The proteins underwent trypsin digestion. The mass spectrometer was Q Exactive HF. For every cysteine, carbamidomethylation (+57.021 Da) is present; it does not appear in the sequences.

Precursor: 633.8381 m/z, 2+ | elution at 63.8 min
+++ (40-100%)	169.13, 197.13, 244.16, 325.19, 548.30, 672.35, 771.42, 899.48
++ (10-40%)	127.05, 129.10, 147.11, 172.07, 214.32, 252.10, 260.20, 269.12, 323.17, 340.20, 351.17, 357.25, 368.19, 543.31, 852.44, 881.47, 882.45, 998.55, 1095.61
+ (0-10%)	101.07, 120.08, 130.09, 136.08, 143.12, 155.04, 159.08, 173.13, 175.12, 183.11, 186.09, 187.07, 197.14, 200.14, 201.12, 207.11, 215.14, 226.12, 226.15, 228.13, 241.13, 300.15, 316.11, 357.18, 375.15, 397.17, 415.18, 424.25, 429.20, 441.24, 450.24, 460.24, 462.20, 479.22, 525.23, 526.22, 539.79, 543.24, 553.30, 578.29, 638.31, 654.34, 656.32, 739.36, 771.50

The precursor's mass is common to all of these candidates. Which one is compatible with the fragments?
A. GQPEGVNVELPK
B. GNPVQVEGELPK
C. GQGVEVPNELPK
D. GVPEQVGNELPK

Select B (GNPVQVEGELPK). Matched b and y ions: 4 for A, 14 for B, 4 for C and 3 for D.

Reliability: very strong
Explained peaks: int. PV-28 = 169.13, y8 = 899.48, y2 = 244.16, y7 = 771.42, y10^2 = 548.30, int. PV = 197.13, y6 = 672.35, int. PVQ = 325.19, y8-17 = 882.45, b2 = 172.07, b3 = 269.12, y9 = 998.55, y5 = 543.31, y3 = 357.25, y10 = 1095.61, y8-18 = 881.47, y1 = 147.11, y1-18 = 129.10, a4 = 340.20, b3-17 = 252.10, b4 = 368.19, b4-17 = 351.17, int. PVQV = 424.25, y8-18^2 = 441.24, y2-18 = 226.15, int. VQ = 228.13, b2-17 = 155.04, a3 = 241.13, int. EGE = 316.11, y10-17^2 = 539.79, int. EG = 187.07, y8^2 = 450.24, b5-17 = 479.22, int. EGEL = 429.20, int. PVQVE = 553.30, y1-17 = 130.09, b6-17 = 578.29, imm. Q = 101.07, int. VQ-28 = 200.14, int. VEGE = 415.18, y6-18 = 654.34, int. QVE = 357.18, int. GEL = 300.15, int. EG-28 = 159.08